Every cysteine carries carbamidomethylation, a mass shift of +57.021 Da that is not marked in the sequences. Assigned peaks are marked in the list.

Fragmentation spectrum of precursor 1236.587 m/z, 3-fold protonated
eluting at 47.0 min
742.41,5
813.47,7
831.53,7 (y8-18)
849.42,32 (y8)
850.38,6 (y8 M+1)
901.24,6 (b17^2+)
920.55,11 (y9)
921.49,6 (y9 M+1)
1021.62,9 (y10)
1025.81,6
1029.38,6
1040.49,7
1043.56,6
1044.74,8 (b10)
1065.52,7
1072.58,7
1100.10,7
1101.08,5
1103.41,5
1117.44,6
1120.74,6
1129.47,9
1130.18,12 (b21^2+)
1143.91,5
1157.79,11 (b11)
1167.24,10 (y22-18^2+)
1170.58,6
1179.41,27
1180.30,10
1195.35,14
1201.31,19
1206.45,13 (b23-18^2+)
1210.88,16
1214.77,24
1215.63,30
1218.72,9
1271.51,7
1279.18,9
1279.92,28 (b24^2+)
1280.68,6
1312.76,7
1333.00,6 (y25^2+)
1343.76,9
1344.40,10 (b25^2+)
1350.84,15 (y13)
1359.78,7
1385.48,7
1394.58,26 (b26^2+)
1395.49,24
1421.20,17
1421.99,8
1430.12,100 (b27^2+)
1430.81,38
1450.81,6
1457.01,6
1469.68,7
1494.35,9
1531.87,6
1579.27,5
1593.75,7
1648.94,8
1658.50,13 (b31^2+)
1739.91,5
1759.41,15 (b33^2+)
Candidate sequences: {"LLTSKMADAILEAKQ[Deamidated]GEEEAEVAEETAPETETTTA": 0.60}
Measured neutral mass: 3706.739 Da

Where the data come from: In terms of species, the sample is from Bacillus subtilis subsp. subtilis str. 168. Experimental condition: strain: 168 trp+; material: cells (intracellular proteins); extract: Arg-C digest; method: LTQ Orbitrap Elite, CID. Fragment ions were generated by CID. MS2 resolution: low (0.5 m/z tolerance).